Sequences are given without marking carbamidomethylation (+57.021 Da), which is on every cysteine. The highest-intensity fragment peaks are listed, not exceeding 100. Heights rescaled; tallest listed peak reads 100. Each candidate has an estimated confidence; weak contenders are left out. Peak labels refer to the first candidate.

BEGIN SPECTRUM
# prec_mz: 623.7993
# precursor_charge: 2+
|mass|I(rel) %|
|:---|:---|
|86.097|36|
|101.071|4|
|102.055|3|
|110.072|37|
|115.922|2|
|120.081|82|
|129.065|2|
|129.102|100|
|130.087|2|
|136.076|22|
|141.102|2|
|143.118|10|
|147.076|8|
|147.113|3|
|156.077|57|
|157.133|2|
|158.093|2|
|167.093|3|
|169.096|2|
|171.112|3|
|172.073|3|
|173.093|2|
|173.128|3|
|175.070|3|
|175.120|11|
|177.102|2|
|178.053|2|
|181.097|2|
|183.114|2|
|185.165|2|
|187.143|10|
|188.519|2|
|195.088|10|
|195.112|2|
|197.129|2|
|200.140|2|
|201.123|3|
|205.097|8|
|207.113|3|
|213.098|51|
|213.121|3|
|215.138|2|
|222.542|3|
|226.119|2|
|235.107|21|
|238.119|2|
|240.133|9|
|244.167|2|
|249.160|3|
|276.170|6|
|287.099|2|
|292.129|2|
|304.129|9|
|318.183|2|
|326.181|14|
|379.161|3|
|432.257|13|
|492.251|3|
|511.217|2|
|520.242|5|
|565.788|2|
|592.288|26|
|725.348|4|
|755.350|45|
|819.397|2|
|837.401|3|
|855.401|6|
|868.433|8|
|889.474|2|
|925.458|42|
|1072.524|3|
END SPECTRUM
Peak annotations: 175.12 y(1) +R | 432.26 y(4) +GSL | 592.29 y(5) +C | 755.35 y(6) +Y | 868.43 y(7) +L | 925.46 y(8) +G | 1072.52 y(9) +F | 175.07 b(2) +SS | 379.16 b(4) +FG | 492.25 b(5) +L | 158.09 y(1)-NH3 | 304.13 b(3)-H2O | 147.08 a(2) | 143.12 internal GL-CO | 171.11 internal GL | 173.13 internal SL-CO | 177.10 internal FG-CO | 183.11 internal SL-H2O | 201.12 internal SL | 205.10 internal FG | 207.11 internal SF-CO | 235.11 internal SF | 292.13 internal SFG | 318.18 internal FGL | 86.10 imm(L/I) | 120.08 imm(F) | 136.08 imm(Y)
Putative peptide: SSFGLYCGSLR [0.99]
Modified residues: only the fixed ones
Monoisotopic mass: 1245.5812 Da
Error: +2.3 ppm
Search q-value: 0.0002

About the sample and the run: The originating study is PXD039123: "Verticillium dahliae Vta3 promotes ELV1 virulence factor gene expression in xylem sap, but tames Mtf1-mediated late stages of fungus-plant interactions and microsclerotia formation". Sample from Verticillium dahliae JR2. Experimental condition: strain: JR2; material: mycelium; medium: potato dextrose medium; time: 5 days growth; extract: GFP-Trap pull-down eluate. The protease here was trypsin. Spectrometer: Q Exactive HF. Fragment m/z values are singly charged equivalents where a charge could be assigned, and as recorded otherwise.